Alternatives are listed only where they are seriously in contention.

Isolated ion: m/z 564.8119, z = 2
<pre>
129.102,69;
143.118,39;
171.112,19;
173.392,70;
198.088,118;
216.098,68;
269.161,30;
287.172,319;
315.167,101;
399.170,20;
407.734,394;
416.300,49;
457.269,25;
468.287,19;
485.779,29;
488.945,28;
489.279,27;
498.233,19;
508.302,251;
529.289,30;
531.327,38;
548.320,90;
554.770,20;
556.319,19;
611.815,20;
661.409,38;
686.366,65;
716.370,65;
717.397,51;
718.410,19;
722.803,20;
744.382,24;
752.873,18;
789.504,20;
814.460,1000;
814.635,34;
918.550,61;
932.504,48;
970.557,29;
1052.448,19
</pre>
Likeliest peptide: ASGVPWDLRK
Certainty: very strong, 99%
Mods: none; Theoretical neutral mass: 1127.6087 Da; Matched intensity: 67%; Bonds covered: 5 of 9; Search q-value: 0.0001; From protein: NADH-quinone oxidoreductase subunit D (nqo4, A0A0D8FXH2); Residues: 282-291; Order taken from the database: A1-S2, P5-W6, L8-K10
Assignments: {"129.102": "y(1)-H2O", "198.088": "b(3)-H2O", "216.098": "b(3)", "287.172": "a(4)", "315.167": "b(4)", "399.170": "int PWD", "407.734": "y(6)^2+", "416.300": "y(3)", "457.269": "y(7)^2+", "485.779": "y(8)^2+", "498.233": "int VPWD", "531.327": "y(4)", "814.460": "y(6)", "970.557": "y(8)"}

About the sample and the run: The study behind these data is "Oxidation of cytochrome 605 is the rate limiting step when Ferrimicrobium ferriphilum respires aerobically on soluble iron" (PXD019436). Species of origin: Ferrimicrobium acidiphilum DSM 19497. The sample: run type: fraction series; strain: DSM 19497; material: cells; fraction: basic reverse phase fraction 10. Digestion enzyme: trypsin. For these measurements the instrument was Orbitrap Fusion and fragmentation was done by HCD.